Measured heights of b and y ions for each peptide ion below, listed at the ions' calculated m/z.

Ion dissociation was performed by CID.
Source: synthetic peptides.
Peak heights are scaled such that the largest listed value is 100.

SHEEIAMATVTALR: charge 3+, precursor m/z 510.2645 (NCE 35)
175.119 : 4% "y1"
225.098 : 8% "b2"
288.203 : 16% "y2"
330.706 : 8% "y6 2+"
334.156 : 4% "b6 2+"
359.240 : 32% "y3"
366.224 : 4% "y7 2+"
399.676 : 8% "b7 2+"
431.744 : 12% "y8 2+"
435.195 : 36% "b8 2+"
460.288 : 100% "y4"
483.183 : 16% "b4"
485.719 : 48% "b9 2+"
535.253 : 48% "b10 2+"
559.356 : 28% "y5"
585.777 : 52% "b11 2+"
596.267 : 8% "b5"
621.295 : 16% "b12 2+"
660.404 : 20% "y6"
667.305 : 20% "b6"
677.837 : 4% "b13 2+"
731.441 : 8% "y7"
798.345 : 12% "b7"
869.382 : 8% "b8"

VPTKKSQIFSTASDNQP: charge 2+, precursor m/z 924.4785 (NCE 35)
358.172 : 2% "y3"
473.199 : 1% "y4"
554.366 : 3% "b5"
560.231 : 2% "y5"
631.268 : 2% "y6"
641.398 : 2% "b6"
644.867 : 4% "b12 2+"
688.383 : 2% "b13 2+"
745.896 : 10% "b14 2+"
769.457 : 5% "b7"
775.894 : 2% "y14 2+"
802.918 : 6% "b15 2+"
819.348 : 6% "y8"
826.418 : 7% "y15 2+"
866.947 : 100% "b16 2+"
874.944 : 6% "y16 2+"
882.541 : 14% "b8"
966.416 : 2% "y9"
1029.609 : 15% "b9"
1079.500 : 2% "y10"
1116.641 : 4% "b10"
1217.689 : 5% "b11"
1288.726 : 5% "b12"
1375.758 : 4% "b13"
1490.785 : 14% "b14"
1604.828 : 2% "b15"

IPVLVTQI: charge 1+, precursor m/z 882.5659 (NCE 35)
260.160 : 2% "y2"
310.213 : 17% "b3"
361.208 : 5% "y3"
423.297 : 15% "b4"
460.277 : 1% "y4"
522.365 : 55% "b5"
573.361 : 11% "y5"
623.413 : 27% "b6"
672.429 : 3% "y6"
751.471 : 100% "b7"
769.482 : 22% "y7"

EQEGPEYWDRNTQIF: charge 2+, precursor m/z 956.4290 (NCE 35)
387.151 : 3% "b3"
407.229 : 3% "y3"
444.173 : 2% "b4"
622.320 : 3% "y5"
645.773 : 2% "b10 2+"
670.268 : 5% "b6"
686.320 : 2% "y10 2+"
702.794 : 3% "b11 2+"
734.846 : 15% "y11 2+"
753.318 : 6% "b12 2+"
763.357 : 5% "y12 2+"
778.421 : 14% "y6"
817.348 : 47% "b13 2+"
827.878 : 8% "y13 2+"
833.331 : 9% "b7"
873.890 : 100% "b14 2+"
891.908 : 8% "y14 2+"
893.448 : 15% "y7"
1019.411 : 6% "b8"
1079.527 : 12% "y8"
1134.438 : 8% "b9"
1242.590 : 12% "y9"
1290.539 : 3% "b10"
1404.582 : 3% "b11"
1468.686 : 8% "y11"
1505.629 : 6% "b12"
1525.707 : 6% "y12"
1633.688 : 6% "b13"

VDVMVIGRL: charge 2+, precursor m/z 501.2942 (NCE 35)
215.103 : 7% "b2"
279.192 : 2% "y5 2+"
288.203 : 7% "y2"
314.171 : 16% "b3"
345.224 : 51% "y3"
394.247 : 10% "y7 2+"
435.747 : 100% "b8 2+"
445.212 : 30% "b4"
451.760 : 11% "y8 2+"
458.309 : 67% "y4"
544.280 : 41% "b5"
557.377 : 36% "y5"
657.364 : 30% "b6"
688.417 : 21% "y6"
714.385 : 8% "b7"
787.486 : 13% "y7"
870.487 : 20% "b8"

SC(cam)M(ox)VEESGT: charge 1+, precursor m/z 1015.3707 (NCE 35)
395.105 : 14% "b3"
494.174 : 31% "b4"
621.273 : 5% "y6"
623.216 : 42% "b5"
752.259 : 100% "b6"
768.308 : 9% "y7"
839.291 : 87% "b7"
896.312 : 72% "b8"

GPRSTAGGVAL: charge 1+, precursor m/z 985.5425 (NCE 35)
311.183 : 15% "b3"
398.215 : 6% "b4"
416.250 : 9% "y5"
499.262 : 12% "b5"
570.299 : 9% "b6"
588.335 : 6% "y7"
627.321 : 15% "b7"
675.367 : 6% "y8"
684.342 : 15% "b8"
783.411 : 29% "b9"
831.468 : 100% "y9"
854.448 : 65% "b10"
928.521 : 21% "y10"

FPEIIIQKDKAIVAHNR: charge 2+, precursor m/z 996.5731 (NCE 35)
289.162 : 2% "y2"
374.171 : 9% "b3"
426.221 : 11% "y3"
485.292 : 1% "b8 2+"
487.255 : 12% "b4"
497.258 : 27% "y4"
576.336 : 3% "y10 2+"
596.326 : 32% "y5"
600.339 : 20% "b5"
640.365 : 1% "y11 2+"
696.907 : 14% "y12 2+"
709.410 : 23% "y6"
713.423 : 18% "b6"
753.449 : 15% "y13 2+"
780.448 : 43% "y7"
783.966 : 2% "b14 2+"
809.991 : 55% "y14 2+"
841.482 : 19% "b7"
852.496 : 3% "b15 2+"
874.513 : 27% "y15 2+"
908.542 : 100% "y8"
909.517 : 35% "b16 2+"
923.039 : 37% "y16 2+"
969.577 : 18% "b8"